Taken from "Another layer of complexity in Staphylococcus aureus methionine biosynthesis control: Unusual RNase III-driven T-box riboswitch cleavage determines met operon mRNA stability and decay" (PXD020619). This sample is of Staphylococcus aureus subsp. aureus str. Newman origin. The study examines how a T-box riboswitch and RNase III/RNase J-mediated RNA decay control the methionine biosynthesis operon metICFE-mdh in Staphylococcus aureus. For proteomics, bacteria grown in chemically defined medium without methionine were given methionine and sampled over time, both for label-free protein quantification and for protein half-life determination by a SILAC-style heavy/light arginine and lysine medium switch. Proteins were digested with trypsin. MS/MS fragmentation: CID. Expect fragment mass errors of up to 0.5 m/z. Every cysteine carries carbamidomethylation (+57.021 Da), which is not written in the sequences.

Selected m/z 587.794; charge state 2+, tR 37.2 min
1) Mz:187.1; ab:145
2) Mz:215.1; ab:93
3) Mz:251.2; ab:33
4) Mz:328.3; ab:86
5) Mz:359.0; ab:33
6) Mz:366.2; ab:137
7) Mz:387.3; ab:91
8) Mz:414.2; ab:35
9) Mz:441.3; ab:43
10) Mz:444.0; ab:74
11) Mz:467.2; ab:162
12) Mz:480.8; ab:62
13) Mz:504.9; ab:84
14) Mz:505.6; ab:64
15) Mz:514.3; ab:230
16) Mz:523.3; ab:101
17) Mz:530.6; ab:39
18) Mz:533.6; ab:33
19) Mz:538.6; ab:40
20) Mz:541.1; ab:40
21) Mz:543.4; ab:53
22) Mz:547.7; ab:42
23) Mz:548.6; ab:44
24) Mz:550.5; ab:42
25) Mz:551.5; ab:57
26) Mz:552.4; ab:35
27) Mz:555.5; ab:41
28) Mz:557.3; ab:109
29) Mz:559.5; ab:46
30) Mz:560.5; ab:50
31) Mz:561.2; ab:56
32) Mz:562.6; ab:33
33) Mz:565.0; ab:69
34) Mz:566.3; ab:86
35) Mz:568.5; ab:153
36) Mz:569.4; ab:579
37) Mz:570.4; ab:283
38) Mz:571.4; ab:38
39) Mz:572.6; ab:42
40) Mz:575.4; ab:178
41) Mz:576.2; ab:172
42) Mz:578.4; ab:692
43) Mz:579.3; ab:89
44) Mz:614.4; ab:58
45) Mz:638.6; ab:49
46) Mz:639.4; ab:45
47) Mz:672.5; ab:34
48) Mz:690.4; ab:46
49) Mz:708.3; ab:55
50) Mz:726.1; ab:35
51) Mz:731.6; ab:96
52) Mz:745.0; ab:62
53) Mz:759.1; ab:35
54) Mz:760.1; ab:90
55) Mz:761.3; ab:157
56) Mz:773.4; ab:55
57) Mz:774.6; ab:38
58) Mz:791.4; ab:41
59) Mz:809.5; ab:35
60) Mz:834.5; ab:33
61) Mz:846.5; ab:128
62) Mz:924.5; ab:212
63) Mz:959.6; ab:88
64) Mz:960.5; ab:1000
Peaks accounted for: 366.2 -> y_3 | 467.2 -> y_4 | 568.5 -> y_5 | 731.6 -> y_6 | 846.5 -> y_7 | 960.5 -> y_8 | 215.1 -> b_2 | 708.3 -> b_6 | 809.5 -> b_7 | 251.2 -> y_2-H2O | 690.4 -> b_6-H2O | 791.4 -> b_7-H2O | 187.1 -> a_2 | 578.4 -> precursor-H2O++
Candidate peptides: {"TINDYTTPNK(+8)": "99%"}
Cleavages seen: 6 of 9 | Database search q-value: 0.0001 | Species: Staphylococcus aureus | Measured neutral mass: 1173.573 Da